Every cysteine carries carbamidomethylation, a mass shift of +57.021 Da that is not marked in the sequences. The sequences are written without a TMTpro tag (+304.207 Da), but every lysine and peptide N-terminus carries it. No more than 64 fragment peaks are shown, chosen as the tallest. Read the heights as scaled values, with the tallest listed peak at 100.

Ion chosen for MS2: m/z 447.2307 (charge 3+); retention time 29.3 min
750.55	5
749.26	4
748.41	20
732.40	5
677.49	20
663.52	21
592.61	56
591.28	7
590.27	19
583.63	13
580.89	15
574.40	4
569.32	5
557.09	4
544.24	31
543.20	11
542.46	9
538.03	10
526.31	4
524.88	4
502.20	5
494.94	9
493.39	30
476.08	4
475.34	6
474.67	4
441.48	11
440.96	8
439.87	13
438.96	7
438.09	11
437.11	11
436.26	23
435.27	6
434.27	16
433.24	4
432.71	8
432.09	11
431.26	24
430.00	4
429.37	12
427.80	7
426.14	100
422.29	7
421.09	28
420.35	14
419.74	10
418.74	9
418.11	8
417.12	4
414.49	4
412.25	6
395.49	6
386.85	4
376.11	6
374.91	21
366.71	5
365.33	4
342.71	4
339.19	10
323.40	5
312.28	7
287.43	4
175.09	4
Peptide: STVASMM(ox)HR
P(correct): 0.70
Competing matches: STVASM(ox)MHR - 0.25
The site of the modification is ambiguous.
Precursor neutral mass: 1338.670 Da
Peaks accounted for under the best match:
312.28  y2
339.19  y5(2+)
374.91  y6(2+)
493.39  b2
583.63  b8(2+)
590.27  y4
591.28  y4 13C
592.61  b3
663.52  b4
677.49  y5
748.41  y6
749.26  y6 13C
750.55  b5

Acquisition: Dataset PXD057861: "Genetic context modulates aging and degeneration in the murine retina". This one is from Mus musculus. Experimental condition: material: retina; mixed conditions: nine mouse strains at 4, 12 and 18 months, both sexes, plus pooled carrier channel. Proteolysis: trypsin. The instrument was Orbitrap Eclipse, and the fragmentation method was CID. Expect fragment mass errors of up to 0.5 m/z.